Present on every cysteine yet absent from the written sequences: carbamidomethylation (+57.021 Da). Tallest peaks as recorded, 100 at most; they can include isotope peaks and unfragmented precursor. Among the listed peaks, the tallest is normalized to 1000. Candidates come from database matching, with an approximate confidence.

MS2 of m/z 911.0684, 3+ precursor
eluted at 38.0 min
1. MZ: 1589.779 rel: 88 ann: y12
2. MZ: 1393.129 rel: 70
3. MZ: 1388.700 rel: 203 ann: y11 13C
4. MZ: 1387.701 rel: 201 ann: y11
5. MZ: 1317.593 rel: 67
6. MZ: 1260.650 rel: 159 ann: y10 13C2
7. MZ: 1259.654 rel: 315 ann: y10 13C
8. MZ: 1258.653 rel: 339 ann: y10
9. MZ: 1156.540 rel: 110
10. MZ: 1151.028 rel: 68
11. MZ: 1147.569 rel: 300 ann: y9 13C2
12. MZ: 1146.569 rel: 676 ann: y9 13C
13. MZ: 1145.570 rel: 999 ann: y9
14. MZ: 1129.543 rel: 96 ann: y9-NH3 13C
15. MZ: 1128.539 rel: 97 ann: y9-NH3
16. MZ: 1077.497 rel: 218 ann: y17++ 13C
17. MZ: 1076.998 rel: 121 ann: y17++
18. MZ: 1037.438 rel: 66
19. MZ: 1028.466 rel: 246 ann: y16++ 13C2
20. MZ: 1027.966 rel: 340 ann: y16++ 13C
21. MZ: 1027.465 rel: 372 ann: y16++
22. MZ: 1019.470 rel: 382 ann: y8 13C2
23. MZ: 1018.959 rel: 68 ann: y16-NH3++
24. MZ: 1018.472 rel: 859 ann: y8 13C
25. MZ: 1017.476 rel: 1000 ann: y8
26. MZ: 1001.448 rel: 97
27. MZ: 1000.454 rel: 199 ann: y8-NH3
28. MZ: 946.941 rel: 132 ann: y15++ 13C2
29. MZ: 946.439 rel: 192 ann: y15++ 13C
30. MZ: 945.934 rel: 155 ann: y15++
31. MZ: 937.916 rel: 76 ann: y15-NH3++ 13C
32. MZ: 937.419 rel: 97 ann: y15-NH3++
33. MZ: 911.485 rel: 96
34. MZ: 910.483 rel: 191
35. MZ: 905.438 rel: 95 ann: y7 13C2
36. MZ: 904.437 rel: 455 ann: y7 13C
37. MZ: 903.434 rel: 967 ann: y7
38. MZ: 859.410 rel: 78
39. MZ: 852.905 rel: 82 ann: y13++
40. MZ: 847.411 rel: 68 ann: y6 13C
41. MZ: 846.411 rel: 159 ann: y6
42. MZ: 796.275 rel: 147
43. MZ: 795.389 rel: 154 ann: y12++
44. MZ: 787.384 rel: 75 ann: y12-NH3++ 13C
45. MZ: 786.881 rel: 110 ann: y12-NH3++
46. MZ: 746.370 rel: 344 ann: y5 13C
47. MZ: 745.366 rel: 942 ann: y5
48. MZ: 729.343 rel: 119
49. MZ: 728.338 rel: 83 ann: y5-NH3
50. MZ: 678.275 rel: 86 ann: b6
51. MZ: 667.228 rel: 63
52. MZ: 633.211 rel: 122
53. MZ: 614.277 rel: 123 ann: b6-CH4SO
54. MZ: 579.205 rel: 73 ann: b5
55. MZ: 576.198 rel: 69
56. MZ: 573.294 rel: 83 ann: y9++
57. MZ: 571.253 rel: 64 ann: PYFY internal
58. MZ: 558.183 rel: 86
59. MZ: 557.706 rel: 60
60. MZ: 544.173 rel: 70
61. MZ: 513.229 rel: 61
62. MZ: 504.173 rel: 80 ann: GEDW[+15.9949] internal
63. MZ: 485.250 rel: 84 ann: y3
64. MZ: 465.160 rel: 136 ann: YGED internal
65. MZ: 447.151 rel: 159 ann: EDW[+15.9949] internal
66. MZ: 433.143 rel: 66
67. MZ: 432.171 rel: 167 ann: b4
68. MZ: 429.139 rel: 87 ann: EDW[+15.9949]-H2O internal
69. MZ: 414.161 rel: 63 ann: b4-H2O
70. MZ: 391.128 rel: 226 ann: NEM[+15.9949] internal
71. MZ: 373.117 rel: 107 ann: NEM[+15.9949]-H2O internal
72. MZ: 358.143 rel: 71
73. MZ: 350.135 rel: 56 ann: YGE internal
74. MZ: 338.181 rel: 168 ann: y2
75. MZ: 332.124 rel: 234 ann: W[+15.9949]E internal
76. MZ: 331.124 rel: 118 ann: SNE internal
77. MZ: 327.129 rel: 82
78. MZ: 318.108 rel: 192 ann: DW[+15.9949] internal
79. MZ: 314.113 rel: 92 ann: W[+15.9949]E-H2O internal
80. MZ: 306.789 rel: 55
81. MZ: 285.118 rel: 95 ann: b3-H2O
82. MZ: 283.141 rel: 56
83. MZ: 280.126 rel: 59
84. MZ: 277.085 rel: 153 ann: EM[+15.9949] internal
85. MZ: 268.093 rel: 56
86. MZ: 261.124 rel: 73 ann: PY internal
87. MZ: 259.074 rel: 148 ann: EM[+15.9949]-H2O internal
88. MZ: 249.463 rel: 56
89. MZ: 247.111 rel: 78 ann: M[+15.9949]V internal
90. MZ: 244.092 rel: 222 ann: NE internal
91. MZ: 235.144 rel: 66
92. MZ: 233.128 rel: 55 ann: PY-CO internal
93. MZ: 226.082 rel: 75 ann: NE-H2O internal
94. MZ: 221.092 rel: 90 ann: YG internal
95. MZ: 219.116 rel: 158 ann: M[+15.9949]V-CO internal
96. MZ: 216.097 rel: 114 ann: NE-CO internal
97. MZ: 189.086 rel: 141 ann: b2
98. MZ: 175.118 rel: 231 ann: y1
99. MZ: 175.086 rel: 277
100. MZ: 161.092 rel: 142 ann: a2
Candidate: TSNEM[+15.9949]VYGEDW[+15.9949]EIKNGTPYFYR
Match probability: 90%
Alternative assignments: -
PTMs: oxidation on M5 and oxidation on W11
Molecular formula: C122H171N29O41S
Monoisotopic mass: 2730.1908 Da
Share of listed intensity explained: 86%
Taxon: Flavobacterium johnsoniae
Residues whose order the peaks leave open: T1-S2, N3-E4, G8-E9, P18-Y19

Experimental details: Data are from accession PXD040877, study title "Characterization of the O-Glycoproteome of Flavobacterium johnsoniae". organism=Flavobacterium johnsoniae UW101. Experimental condition: strain: UW101; extract: SDS-PAGE gel bands, trypsin digest. Proteins were subjected to digestion with trypsin. Measured on Orbitrap Fusion Lumos.